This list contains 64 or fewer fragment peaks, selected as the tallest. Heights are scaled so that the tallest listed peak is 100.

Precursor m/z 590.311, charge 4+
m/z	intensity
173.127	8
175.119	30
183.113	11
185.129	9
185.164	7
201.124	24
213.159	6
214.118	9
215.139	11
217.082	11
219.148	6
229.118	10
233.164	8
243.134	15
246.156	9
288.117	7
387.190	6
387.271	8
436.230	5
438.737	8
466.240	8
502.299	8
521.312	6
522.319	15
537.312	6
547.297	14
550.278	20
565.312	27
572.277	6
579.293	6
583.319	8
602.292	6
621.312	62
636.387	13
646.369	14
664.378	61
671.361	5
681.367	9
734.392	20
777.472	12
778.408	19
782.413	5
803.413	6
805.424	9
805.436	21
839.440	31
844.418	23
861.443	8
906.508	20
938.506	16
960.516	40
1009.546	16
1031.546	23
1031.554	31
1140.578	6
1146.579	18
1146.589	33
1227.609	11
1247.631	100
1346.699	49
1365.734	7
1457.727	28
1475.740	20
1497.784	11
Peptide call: HNIANALAAAALSMAVGAQHDAIK, probability 90%
Modified residues: none
Explained intensity: 24%
Backbone bonds with an ion: 13 of 23
Protein match: UDP-N-acetylmuramoyl-tripeptide--D-alanyl-D-alanine ligase (murF, A0A7H8U9D9)
Taxon: Enterobacter cloacae
Assignments:
internal-AAA	214.12
b4	436.23
b9++	438.74
b5	550.28
y5-H2O	565.31
y5	583.32
b6	621.31
b7	734.39
y7	782.41
b8	805.44
y8	839.44
y9	938.51
y10	1009.55
y11	1140.58
y12	1227.61

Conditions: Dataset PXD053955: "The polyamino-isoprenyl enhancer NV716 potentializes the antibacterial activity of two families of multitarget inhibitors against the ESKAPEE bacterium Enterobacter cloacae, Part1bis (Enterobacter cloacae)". The material is from Enterobacter cloacae. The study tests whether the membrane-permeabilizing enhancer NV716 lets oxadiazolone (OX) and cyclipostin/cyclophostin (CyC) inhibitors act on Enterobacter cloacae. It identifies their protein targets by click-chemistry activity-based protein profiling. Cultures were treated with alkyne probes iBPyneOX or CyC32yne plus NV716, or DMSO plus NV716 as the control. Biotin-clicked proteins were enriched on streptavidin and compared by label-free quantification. Recorded for this sample: strain: ATCC 23355; material: cell lysate; extract: streptavidin enrichment of click-labelled proteins. Digestion: trypsin. Data were collected on Q Exactive Plus. The software merged each recognised isotope cluster into one peak at charge 1.